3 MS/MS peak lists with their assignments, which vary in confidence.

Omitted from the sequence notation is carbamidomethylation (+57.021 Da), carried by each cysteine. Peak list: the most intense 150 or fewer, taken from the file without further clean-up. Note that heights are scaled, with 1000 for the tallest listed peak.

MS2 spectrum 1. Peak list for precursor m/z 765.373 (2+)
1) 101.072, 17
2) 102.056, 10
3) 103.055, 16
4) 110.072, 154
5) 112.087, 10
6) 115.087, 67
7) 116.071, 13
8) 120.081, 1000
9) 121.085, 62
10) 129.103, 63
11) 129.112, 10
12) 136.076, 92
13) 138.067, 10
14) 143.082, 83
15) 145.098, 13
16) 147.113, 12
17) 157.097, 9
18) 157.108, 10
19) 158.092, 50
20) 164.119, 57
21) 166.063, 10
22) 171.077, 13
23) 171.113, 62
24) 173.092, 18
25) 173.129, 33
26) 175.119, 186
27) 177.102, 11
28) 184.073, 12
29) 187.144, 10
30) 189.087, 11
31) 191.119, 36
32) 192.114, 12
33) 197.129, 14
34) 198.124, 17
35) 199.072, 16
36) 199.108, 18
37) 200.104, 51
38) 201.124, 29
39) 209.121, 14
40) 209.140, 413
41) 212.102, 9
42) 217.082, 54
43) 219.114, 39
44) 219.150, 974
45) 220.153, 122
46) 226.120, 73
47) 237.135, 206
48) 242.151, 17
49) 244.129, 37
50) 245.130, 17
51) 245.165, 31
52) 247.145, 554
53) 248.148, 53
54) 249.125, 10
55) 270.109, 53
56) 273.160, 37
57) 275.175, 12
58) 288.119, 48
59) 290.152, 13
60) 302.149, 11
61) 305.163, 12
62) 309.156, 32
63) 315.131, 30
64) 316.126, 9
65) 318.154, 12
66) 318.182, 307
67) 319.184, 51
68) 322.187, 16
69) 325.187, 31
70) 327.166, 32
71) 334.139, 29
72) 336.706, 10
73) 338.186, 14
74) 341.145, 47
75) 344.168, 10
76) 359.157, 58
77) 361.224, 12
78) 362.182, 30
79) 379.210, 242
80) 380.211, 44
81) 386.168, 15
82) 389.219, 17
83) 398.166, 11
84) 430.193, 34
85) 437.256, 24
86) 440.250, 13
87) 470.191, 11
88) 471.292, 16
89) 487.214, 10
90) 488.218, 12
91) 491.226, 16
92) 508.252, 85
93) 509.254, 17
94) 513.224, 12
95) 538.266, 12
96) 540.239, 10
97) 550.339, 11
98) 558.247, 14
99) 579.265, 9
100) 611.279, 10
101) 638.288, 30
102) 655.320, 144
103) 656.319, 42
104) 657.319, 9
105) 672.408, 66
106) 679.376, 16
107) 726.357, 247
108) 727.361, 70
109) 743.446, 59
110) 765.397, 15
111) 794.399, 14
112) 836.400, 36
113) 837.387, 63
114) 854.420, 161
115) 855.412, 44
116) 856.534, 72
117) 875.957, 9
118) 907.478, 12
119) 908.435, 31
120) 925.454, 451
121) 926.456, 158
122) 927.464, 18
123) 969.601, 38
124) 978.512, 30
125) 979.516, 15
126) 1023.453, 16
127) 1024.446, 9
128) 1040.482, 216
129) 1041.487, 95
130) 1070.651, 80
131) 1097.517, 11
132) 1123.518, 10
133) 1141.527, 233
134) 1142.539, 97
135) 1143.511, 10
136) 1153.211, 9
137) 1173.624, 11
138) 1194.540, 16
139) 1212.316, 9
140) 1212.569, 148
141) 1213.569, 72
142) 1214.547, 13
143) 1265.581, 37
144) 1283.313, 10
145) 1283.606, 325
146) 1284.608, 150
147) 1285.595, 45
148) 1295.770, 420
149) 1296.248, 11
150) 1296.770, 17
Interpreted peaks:
  120.081 imm(F)
  219.150 a2+
  247.145 b2+
  925.454 y8+
  1283.606 y12+
  318.182 b3+
  726.357 y6+
  379.210 y3+
  1141.527 y10+
  1040.482 y9+
  175.119 y1+
  854.420 y7+
  926.456 y8+ isotope
  1284.608 y12+ isotope
  1212.569 y11+
  655.320 y5+
  220.153 a2+ isotope
  1142.539 y10+ isotope
  1041.487 y9+ isotope
  508.252 y4+
  143.082 AA internal
  226.120 AAT-H2O internal
  1213.569 y11+ isotope
  727.361 y6+ isotope
  115.087 AA-CO internal
  837.387 y7-NH3+
  121.085 imm(F) isotope
  171.113 VA internal
  359.157 AATD internal
  217.082 TD internal
  248.148 b2+ isotope
  270.109 ATD-H2O internal
  319.184 b3+ isotope
  200.104 AQ internal
  158.092 y1-NH3+
  288.119 ATD internal
  380.211 y3+ isotope
  656.319 y5+ isotope
  219.114 AF internal
  1265.581 y12-H2O+
  244.129 AAT internal
  191.119 AF-CO internal
  836.400 y7-H2O+
  908.435 y8-NH3+
  638.288 y5-NH3+
  315.131 DAQ internal
  362.182 y3-NH3+
  334.139 FEG internal
  173.092 AT internal
  927.464 y8+ 2nd isotope
  389.219 b4+
  101.072 imm(Q)
  509.254 y4+ isotope
  242.151 VAA internal
  1023.453 y9-NH3+
  491.226 y4-NH3+
  322.187 y2+
  199.072 TD-H2O internal
  386.168 DAQA internal
  145.098 AT-CO internal
  361.224 a4+
  305.163 y2-NH3+
  189.087 TD-CO internal
  112.087 imm(R-NH3)
  102.056 imm(E)
  1123.518 y10-H2O+
  157.108 y1-H2O+
  129.112 imm(R)
  657.319 y5+ 2nd isotope
Interpretation: FVAATDAQAFEGFR (99%)
Mods: none | Molecular formula: C70H100N18O21 | Bonds covered: 12 of 13 | Protein match: Tryptophan synthase (trp-3, P13228) | Residues: 629-642

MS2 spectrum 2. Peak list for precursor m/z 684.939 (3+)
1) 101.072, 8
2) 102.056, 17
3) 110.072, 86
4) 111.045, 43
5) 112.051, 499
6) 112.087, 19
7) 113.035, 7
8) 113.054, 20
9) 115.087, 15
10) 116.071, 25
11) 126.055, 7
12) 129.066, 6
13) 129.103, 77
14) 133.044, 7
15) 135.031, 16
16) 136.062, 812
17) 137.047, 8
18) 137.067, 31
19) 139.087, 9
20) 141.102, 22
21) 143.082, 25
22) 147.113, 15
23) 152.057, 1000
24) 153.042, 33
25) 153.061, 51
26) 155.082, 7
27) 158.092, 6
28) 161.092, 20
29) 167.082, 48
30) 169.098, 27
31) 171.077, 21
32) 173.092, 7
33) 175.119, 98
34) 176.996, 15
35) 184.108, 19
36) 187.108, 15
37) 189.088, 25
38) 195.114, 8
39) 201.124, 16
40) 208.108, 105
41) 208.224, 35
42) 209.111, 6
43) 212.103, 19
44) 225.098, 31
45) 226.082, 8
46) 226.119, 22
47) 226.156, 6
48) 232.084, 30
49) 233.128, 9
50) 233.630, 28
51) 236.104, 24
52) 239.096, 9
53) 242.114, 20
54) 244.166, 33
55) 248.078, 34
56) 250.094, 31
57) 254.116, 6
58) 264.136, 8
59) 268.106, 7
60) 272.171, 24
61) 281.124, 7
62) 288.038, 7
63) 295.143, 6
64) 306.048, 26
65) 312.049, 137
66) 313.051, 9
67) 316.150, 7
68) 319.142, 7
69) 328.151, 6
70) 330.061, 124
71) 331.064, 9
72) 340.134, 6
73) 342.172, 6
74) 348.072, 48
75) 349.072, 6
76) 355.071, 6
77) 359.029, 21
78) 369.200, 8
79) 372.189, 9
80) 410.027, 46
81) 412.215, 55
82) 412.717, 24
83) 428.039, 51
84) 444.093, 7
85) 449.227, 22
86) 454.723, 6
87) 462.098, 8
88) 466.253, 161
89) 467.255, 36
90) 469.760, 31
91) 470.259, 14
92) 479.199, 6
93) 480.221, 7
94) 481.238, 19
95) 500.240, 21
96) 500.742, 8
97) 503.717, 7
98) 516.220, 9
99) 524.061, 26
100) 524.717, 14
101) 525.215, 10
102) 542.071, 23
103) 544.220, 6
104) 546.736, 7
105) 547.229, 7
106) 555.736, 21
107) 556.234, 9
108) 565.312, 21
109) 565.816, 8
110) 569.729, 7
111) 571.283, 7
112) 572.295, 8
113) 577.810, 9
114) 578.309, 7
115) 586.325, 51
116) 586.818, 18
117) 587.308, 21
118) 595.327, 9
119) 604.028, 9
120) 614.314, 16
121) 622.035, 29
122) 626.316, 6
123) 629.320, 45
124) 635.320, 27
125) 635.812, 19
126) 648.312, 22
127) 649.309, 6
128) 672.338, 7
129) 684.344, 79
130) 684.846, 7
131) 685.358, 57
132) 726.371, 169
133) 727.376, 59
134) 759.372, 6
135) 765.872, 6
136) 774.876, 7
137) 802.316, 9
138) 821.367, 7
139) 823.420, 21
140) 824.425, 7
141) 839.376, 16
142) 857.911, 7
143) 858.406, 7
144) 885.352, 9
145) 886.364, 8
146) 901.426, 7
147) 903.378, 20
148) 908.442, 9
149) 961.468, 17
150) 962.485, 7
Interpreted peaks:
  726.371 y6+
  466.253 y4+
  175.119 y1+
  110.072 imm(H)
  727.376 y6+ isotope
  412.215 y7++
  629.320 y5+
  467.255 y4+ isotope
  233.630 y4++
  189.088 b2+
  412.717 y7++ isotope
  449.227 y4-NH3+
  823.420 y7+
  171.077 b2-H2O+
  242.114 b3-H2O+
  161.092 a2+
  112.087 imm(R-NH3)
  885.352 b9-H2O+
  802.316 b8+
  369.200 y3+
  824.425 y7+ isotope
  480.221 b5-CH4SO+
  133.044 imm(C(cam))
  544.220 b5+
  158.092 y1-NH3+
Interpretation: STAM[Oxidation]HNSGTCS[Phospho]PPYPGHR (75%); alternatively STAM[Oxidation]HNS[Phospho]GTCSPPYPGHR (5%)
Positional isomers that this scan does not fully resolve.

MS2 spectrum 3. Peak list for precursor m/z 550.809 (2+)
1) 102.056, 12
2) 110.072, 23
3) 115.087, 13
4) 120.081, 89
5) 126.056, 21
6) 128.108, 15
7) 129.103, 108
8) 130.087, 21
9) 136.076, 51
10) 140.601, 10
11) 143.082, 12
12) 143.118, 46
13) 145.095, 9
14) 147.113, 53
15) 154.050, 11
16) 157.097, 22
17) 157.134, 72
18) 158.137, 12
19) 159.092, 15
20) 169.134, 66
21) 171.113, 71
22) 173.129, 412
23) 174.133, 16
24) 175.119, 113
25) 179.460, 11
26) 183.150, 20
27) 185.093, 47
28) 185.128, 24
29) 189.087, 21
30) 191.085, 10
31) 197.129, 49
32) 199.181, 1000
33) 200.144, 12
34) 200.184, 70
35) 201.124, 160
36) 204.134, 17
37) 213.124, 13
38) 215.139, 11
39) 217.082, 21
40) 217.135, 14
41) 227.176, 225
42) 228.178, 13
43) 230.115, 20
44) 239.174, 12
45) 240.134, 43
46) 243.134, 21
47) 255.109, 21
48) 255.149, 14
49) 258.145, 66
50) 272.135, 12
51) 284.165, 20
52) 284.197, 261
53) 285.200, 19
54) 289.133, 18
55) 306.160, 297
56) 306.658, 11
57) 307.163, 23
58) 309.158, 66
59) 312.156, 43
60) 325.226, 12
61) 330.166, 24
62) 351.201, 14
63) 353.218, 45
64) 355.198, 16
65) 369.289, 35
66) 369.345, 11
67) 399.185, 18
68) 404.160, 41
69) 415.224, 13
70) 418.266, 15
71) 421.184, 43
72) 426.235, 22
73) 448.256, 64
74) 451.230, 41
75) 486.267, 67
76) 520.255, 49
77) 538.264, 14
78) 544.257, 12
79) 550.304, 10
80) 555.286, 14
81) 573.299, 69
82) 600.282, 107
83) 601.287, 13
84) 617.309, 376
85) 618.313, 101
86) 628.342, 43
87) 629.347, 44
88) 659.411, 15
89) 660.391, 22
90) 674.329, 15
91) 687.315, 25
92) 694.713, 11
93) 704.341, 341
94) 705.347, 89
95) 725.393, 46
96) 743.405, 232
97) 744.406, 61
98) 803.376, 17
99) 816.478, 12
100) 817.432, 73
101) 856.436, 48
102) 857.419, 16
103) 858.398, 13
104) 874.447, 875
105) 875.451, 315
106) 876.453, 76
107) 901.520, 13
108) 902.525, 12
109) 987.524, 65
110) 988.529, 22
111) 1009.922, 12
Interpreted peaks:
  199.181 a2+
  874.447 y8+
  173.129 LS-CO internal
  617.309 y5+
  704.341 y6+
  875.451 y8+ isotope
  306.160 y2+
  284.197 b3+
  227.176 b2+
  201.124 LS internal
  600.282 y5-NH3+
  618.313 y5+ isotope
  705.347 y6+ isotope
  876.453 y8+ 2nd isotope
  817.432 y7+
  171.113 IG internal
  200.184 a2+ isotope
  258.145 GLS internal
  169.134 PV-CO internal
  309.158 y5++
  987.524 y9+
  197.129 PV internal
  520.255 y4+
  856.436 y8-H2O+
  185.093 SP internal
  143.118 IG-CO internal
  312.156 PVD internal
  421.184 y3+
  240.134 GLS-H2O internal
  404.160 y3-NH3+
  687.315 y6-NH3+
  307.163 y2+ isotope
  157.097 SP-CO internal
  988.529 y9+ isotope
  285.200 b3+ isotope
  289.133 y2-NH3+
  399.185 SPVD internal
  355.198 GLSP internal
  857.419 y8-NH3+
  174.133 LS-CO internal isotope
  601.287 y5-NH3+ isotope
  228.178 b2+ isotope
  272.135 DR internal
Interpretation: LIGLSPVDRM (99%)
Mods: none | Molecular formula: C48H85N13O14S | Bonds covered: 8 of 9 | Protein match: arginine--tRNA ligase (NCU08195, Q7S3P2) | Residues: 725-734

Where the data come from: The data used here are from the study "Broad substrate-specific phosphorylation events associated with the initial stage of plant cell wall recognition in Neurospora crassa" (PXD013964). The sample is from Neurospora crassa. Protease used: trypsin. MS instrument: Q Exactive.